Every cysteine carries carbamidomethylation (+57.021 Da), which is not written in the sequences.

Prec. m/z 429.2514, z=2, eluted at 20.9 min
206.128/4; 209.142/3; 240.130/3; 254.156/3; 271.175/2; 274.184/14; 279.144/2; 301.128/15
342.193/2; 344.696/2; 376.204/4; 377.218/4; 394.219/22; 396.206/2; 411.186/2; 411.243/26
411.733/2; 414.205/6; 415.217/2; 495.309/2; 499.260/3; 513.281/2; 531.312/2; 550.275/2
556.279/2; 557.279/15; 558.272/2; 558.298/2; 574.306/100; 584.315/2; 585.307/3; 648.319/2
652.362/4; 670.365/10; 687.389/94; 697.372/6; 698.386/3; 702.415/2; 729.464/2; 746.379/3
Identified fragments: 274.184: y2, 279.144: y4-NH3^2+, 301.128: YH internal, 342.193: b6^2+, 394.219: y3-NH3, 411.243: y3, 513.281: LYHV internal, 557.279: y4-NH3, 574.306: y4, 584.315: b5, 670.365: y5-NH3, 687.389: y5
Interpretation: GLLYHVR (firm)
Modifications: none
Molecular formula: C40H64N12O9
Error: -4.3 ppm
Explained intensity: 80%
Cleavages seen: 5 of 6
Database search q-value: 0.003
Protein: Coatomer subunit gamma-1 (COPG1, Q9Y678)
Position in protein: 198-204
Protein's organism: Homo sapiens
Termini: one end was not made by the enzyme
Residues the ladder does not order: G1-L2

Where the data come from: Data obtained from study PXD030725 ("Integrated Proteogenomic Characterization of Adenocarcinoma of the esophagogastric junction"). Organism of origin: Homo sapiens. Recorded for this sample: material: esophagogastric junction tissue. Protease: trypsin. The mass spectrometer used for acquisition was autoflex.